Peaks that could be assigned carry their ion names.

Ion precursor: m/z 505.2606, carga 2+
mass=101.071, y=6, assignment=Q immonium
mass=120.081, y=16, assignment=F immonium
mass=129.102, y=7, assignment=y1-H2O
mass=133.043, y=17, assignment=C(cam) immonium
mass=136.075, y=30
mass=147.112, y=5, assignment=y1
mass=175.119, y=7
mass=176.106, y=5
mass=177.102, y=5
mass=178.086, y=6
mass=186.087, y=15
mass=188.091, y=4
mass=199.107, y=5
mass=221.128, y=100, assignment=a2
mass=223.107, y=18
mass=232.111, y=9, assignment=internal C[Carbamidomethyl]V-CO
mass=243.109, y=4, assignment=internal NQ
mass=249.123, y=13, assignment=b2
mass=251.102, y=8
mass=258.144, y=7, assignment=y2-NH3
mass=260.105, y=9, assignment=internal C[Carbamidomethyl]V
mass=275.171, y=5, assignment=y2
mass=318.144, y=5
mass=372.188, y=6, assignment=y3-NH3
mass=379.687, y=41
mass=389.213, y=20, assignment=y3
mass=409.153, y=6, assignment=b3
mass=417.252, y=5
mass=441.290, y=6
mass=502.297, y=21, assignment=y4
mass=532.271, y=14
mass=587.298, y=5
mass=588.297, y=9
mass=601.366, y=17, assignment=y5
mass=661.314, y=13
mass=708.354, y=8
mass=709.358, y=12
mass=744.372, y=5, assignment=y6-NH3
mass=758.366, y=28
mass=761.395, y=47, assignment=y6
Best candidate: TFC[Carbamidomethyl]VINQK
Probability correct: 0.99
Elemental formula: C44H72N12O13S | Calculated monoisotopic mass: 1008.5063 Da | Mass error: +0.4 ppm | Matched intensity: 56% | Bonds covered: 6 of 7 | Protein match: T-complex protein 1 subunit zeta (AXG93_777s1070, A0A176VNV5) | Protein's organism: Marchantia polymorpha

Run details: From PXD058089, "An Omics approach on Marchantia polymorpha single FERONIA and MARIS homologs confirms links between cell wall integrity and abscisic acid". This one is from Marchantia polymorpha. Sample conditions: run type: fraction series; material: thallus with rhizoids; pooled conditions: Tak-1, Tak-2, Mpfer-1, Mpmri-1; extract: strong cation exchange fractionation; fraction: SCX fraction 5. The protease here was trypsin. The peptide ions were fragmented by HCD; the mass spectrometer was Q Exactive Plus.